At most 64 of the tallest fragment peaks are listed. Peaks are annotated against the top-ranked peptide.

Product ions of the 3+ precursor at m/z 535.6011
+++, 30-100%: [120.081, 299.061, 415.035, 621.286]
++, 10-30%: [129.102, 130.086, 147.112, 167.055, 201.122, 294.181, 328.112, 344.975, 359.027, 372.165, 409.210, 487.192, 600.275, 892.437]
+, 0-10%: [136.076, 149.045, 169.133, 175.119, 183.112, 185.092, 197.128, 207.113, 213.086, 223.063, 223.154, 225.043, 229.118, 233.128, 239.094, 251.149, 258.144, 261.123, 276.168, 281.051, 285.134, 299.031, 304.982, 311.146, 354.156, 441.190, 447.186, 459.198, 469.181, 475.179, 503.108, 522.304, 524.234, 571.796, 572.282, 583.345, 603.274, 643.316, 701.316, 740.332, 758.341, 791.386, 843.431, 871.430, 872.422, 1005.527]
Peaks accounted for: immonium F (120.081), y1-H2O (129.102), y1-NH3 (130.086), y1 (147.112), a2 (201.122), b2 (229.118), y2-H2O (276.168), y2 (294.181), y5++ (311.146), int PDD (328.112), int SFH-H2O (354.156), int SFH (372.165), y3 (409.210), int PDDF (475.179), int DSFH (487.192), y4 (524.234), y10++ (571.796), a5 (572.282), b5 (600.275), y5-H2O (603.274), y5 (621.286), y7 (791.386), a8 (843.431), b8 (871.430), y8 (892.437), y9 (1005.527)
Possible sequences:
* IDSFHITGLPDDFK: 99%
PTMs: none
Mass error: -4.2 ppm
Matched intensity: 51%
Cleavages seen: 11 of 13
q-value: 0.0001
Observed mass: 1603.781 Da

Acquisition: The sample under study is from Mus musculus. The sample: material: male germ cells; fraction: fraction 2. The proteins underwent trypsin digestion. The spectra come from Q Exactive HF, and fragmentation was by HCD.